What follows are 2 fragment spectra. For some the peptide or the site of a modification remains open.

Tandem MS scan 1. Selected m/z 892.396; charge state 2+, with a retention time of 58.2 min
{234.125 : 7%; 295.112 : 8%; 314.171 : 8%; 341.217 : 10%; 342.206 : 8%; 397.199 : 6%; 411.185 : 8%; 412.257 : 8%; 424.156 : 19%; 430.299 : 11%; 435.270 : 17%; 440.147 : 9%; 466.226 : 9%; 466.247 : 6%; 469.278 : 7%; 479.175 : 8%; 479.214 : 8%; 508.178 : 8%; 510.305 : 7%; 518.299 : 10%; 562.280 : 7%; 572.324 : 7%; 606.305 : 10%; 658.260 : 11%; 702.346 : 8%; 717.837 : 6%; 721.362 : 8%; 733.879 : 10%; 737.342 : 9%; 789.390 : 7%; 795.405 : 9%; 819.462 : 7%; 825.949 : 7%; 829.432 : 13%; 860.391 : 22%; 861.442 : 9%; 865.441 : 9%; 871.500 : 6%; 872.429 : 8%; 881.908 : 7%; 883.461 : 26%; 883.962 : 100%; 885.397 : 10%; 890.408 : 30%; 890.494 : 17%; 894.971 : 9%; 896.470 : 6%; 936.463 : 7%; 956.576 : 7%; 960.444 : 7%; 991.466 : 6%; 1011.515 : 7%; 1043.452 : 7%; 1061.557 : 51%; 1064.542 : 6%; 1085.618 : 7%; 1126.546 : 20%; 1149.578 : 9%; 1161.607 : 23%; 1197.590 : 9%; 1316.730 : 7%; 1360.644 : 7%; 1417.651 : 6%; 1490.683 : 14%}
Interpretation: FM(+15.99)EYADQMM(+15.99)GLFLR
Confidence: about even
Other contenders: FM(+15.99)EYADQM(+15.99)MGLFLR, about even
Same sequence; the site is what is uncertain.
Marked peaks under the best match: 295.112 b2, 424.156 b3, 435.270 y3, 658.260 b5, 819.462 y7-CH4SO, 883.461 y7, 1011.515 y8, 1126.546 y9, 1197.590 y10, 1360.644 y11

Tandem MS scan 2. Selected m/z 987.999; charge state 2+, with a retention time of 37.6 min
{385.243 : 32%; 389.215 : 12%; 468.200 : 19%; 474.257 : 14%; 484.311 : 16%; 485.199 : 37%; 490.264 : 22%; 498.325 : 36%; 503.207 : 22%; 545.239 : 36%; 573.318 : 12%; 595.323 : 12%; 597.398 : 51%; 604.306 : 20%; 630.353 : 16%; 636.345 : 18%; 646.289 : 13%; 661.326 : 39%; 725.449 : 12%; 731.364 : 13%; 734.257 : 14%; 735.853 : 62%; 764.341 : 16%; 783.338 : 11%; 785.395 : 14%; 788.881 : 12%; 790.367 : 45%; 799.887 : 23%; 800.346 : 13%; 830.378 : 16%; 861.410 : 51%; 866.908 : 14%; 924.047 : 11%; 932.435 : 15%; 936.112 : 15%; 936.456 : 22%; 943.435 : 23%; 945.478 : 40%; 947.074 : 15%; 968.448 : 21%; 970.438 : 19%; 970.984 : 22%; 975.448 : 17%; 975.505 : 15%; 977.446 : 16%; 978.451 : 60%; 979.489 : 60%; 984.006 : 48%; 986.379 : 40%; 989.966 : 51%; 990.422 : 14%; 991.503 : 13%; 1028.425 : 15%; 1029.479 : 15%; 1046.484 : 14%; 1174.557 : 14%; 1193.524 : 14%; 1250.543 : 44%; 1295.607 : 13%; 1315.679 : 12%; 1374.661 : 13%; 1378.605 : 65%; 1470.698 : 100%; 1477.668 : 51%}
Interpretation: ILTAVVQGM(+15.99)NAAEGNTDVR
Confidence: almost certain
Other contenders: none
PTMs: oxidation on M9; Residues the ladder does not order: I1-A4, D17-R19
Marked peaks: 385.243 int. LTAV, 389.215 y3, 490.264 y4, 498.325 b5, 597.398 b6, 604.306 y5, 661.326 y6, 725.449 b7, 788.881 y15^2+, 790.367 y7, 861.410 y8, 932.435 y9, 979.489 parent-NH3^2+, 1046.484 y10, 1193.524 y11, 1250.543 y12, 1378.605 y13, 1477.668 y14
Likely also present: ESASQPAENNPAM(+15.99)DLINR (2+), giving 503.207 b5, 630.353 y5, 800.346 b8, 945.478 y8, 1028.425 b10, 1470.698 y13

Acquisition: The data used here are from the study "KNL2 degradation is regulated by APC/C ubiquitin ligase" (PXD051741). This one is from Arabidopsis thaliana. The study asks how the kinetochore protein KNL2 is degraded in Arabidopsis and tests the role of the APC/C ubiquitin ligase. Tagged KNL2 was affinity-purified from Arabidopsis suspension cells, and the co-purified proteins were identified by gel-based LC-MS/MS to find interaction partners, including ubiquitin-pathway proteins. Sample conditions: extract: IgG bead affinity purification, in-gel tryptic digest. Digestion of the proteins employed trypsin. Acquisition was done on maXis.